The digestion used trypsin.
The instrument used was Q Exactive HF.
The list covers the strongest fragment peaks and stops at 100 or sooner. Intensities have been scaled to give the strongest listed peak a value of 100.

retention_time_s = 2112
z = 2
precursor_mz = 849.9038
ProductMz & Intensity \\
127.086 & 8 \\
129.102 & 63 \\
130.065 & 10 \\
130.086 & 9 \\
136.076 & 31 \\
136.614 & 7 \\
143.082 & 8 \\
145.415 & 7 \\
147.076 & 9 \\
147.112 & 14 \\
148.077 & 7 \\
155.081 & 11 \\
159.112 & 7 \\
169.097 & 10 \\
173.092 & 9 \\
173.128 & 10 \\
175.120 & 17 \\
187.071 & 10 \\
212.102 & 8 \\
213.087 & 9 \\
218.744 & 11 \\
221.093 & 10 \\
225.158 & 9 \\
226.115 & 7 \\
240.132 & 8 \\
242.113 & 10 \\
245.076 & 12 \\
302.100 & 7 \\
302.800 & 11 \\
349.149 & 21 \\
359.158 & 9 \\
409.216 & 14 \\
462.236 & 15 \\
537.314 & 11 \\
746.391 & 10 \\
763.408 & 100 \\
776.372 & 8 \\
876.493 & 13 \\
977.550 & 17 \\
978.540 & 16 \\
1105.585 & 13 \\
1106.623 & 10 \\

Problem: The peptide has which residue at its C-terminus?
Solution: Residue: arginine (R).

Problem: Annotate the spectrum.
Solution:
ion	m/z
y1 +R	175.120
y3 +YA	409.216
y4 +K	537.314
y6 +PE	763.408
y7 +I	876.493
y8 +T	977.550
y9 +Q	1105.585
b2 +YG	221.093
y6-NH3	746.391
internal GED	302.100
internal EQT	359.158
Imm-Y	136.076

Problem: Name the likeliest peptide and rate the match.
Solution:
1. YGEDEQTIPEKYAR - almost certain, 99%

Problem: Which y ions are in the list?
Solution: y1, y3, y4, y6, y7, y8 and y9.

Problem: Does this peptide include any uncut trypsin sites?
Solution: The missed-cleavage count is 1, with no cut after K11.

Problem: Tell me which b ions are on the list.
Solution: b2.

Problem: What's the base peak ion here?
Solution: At m/z 763.408 the ion is y6, which denotes the last 6 residues (PEKYAR), charge 1+.